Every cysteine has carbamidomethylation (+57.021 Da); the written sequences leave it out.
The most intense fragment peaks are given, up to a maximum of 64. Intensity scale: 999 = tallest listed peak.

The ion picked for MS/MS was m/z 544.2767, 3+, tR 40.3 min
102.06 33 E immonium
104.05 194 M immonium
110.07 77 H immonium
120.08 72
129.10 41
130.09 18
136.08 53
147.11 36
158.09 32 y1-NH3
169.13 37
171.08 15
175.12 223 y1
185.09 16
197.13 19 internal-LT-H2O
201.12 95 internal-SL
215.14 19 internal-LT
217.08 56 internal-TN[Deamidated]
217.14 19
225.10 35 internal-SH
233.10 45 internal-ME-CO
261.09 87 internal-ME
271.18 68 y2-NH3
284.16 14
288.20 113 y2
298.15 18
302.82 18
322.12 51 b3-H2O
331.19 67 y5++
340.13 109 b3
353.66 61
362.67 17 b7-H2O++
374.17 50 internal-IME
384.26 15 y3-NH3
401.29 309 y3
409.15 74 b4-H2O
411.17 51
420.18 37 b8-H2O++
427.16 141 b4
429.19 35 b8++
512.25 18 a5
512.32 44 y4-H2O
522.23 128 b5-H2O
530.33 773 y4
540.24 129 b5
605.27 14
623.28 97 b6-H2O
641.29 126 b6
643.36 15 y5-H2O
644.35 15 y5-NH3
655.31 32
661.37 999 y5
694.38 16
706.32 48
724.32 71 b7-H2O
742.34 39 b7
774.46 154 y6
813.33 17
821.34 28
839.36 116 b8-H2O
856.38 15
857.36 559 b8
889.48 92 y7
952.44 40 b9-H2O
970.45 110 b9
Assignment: DSHSLTTN[Deamidated]IMEILR
Assignment confidence: 0.99
Chemical formula: C68H115N19O25S; Monoisotopic mass: 1629.8032 Da; Error: +3.1 ppm; Protein's organism: Homo sapiens; Order not fixed by the main ion series: D1-H3

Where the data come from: Biological source: Homo sapiens. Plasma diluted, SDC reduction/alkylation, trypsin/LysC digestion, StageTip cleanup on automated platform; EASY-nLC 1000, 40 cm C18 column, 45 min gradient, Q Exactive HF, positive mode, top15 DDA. Experimental condition: material: blood plasma; clinical group: obesity; extract: undepleted plasma digest. Protease: trypsin. For these spectra the fragmentation method was HCD.